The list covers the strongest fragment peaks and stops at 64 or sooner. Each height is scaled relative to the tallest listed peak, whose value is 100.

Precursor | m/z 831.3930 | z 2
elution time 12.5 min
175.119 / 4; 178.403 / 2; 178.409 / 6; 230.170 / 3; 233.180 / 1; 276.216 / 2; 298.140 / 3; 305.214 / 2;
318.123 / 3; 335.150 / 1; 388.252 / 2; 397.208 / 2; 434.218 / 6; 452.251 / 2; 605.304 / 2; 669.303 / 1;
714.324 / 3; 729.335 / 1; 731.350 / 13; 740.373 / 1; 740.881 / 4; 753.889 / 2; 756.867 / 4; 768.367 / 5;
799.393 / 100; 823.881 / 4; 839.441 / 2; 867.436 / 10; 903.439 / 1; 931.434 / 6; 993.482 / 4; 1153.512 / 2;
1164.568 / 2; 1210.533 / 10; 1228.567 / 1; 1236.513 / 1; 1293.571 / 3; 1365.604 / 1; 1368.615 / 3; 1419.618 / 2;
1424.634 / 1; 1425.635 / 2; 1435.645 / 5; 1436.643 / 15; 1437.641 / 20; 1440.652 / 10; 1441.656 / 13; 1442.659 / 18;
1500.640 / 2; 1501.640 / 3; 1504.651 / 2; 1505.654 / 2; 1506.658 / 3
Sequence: [+304.2071]-M[+15.9949]GC[+57.0215]YVPAEVC[+57.0215]R - confident, 98%
Modifications: a TMTpro tag on the N-terminus, oxidation on M1, carbamidomethylation on C3 and carbamidomethylation on C10
Explained intensity: 55%
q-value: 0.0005
Species: Homo sapiens
Residues whose order the peaks leave open: Y4-V5, P6-E8
Ions assigned:
175.119 / 4 "y1"; 178.403 / 2 "unassigned"; 178.409 / 6 "unassigned"; 230.170 / 3 "unassigned"; 233.180 / 1 "unassigned"; 276.216 / 2 "unassigned"; 298.140 / 3 "unassigned"; 305.214 / 2 "cleaved tag";
318.123 / 3 "y2-NH3"; 335.150 / 1 "y2"; 388.252 / 2 "unassigned"; 397.208 / 2 "unassigned"; 434.218 / 6 "y3"; 452.251 / 2 "b1"; 605.304 / 2 "b3-CH4SO"; 669.303 / 1 "b3";
714.324 / 3 "y6-NH3"; 729.335 / 1 "unassigned"; 731.350 / 13 "y6"; 740.373 / 1 "unassigned"; 740.881 / 4 "unassigned"; 753.889 / 2 "unassigned"; 756.867 / 4 "unassigned"; 768.367 / 5 "b4-CH4SO";
799.393 / 100 "precursor-CH4SO++"; 823.881 / 4 "unassigned"; 839.441 / 2 "unassigned"; 867.436 / 10 "b5-CH4SO"; 903.439 / 1 "a5"; 931.434 / 6 "b5"; 993.482 / 4 "y8"; 1153.512 / 2 "y9";
1164.568 / 2 "b8-CH4SO"; 1210.533 / 10 "y10"; 1228.567 / 1 "b8"; 1236.513 / 1 "unassigned"; 1293.571 / 3 "unassigned"; 1365.604 / 1 "unassigned"; 1368.615 / 3 "unassigned"; 1419.618 / 2 "unassigned";
1424.634 / 1 "unassigned"; 1425.635 / 2 "unassigned"; 1435.645 / 5 "unassigned"; 1436.643 / 15 "unassigned"; 1437.641 / 20 "unassigned"; 1440.652 / 10 "unassigned"; 1441.656 / 13 "unassigned"; 1442.659 / 18 "unassigned";
1500.640 / 2 "unassigned"; 1501.640 / 3 "unassigned"; 1504.651 / 2 "unassigned"; 1505.654 / 2 "unassigned"; 1506.658 / 3 "unassigned"

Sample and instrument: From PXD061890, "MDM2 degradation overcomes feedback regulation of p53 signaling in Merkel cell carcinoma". The sample was obtained from Homo sapiens. Cleavage enzyme: trypsin. Fragmentation was carried out by HCD, with Orbitrap Fusion Lumos as the instrument.